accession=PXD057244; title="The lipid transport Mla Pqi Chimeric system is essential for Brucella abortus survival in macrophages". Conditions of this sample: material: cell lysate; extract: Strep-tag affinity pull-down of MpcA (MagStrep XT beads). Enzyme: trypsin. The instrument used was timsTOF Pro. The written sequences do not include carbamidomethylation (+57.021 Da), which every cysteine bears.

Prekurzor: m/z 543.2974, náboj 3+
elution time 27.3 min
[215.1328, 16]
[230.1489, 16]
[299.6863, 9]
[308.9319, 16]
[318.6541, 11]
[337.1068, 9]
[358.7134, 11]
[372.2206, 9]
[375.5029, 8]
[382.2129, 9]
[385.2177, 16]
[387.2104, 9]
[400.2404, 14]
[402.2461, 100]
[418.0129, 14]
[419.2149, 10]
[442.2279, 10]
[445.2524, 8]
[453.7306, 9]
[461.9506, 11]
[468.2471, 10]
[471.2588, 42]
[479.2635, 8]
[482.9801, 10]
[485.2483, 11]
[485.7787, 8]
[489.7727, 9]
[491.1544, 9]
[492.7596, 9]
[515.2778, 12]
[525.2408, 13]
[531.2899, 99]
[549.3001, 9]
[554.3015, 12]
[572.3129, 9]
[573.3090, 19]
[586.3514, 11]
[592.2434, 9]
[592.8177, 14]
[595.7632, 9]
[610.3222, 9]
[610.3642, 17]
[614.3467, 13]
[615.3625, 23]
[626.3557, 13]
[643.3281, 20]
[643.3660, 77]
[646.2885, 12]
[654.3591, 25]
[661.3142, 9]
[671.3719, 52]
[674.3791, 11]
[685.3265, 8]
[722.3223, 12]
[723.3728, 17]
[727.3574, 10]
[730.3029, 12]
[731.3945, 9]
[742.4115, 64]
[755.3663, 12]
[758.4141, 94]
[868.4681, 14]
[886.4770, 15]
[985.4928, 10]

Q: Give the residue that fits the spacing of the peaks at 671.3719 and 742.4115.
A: The two peaks differ by 71.0396; this matches alanine (A), residue mass 71.0371.

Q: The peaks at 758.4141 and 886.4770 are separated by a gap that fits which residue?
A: Gap: 128.0629 | Match: glutamine (Q) | Residue mass: 128.0586

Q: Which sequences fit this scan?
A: TKDVVAGAQNLEGLGR
ID confidence: very strong

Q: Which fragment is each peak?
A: [(230.1489, "b2+"), (385.2177, "y4-NH3+"), (402.2461, "y4+"), (479.2635, "y9++"), (492.7596, "b10++"), (531.2899, "y5+"), (549.3001, "b11++"), (586.3514, "a6+"), (592.8177, "y12++"), (614.3467, "b6+"), (626.3557, "y6-H2O+"), (671.3719, "b7+"), (742.4115, "b8+"), (758.4141, "y7+"), (868.4681, "y8-H2O+"), (886.4770, "y8+")]

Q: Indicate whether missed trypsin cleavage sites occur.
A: 1 missed: after K2.

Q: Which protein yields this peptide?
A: D-erythritol 1-phosphate dehydrogenase (eryB, Q2YIQ2), residues 431 to 446.

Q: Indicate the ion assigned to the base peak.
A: The peak at m/z 402.2461 is assigned to y4+, which represents the last 4 residues (GLGR), charge 1+.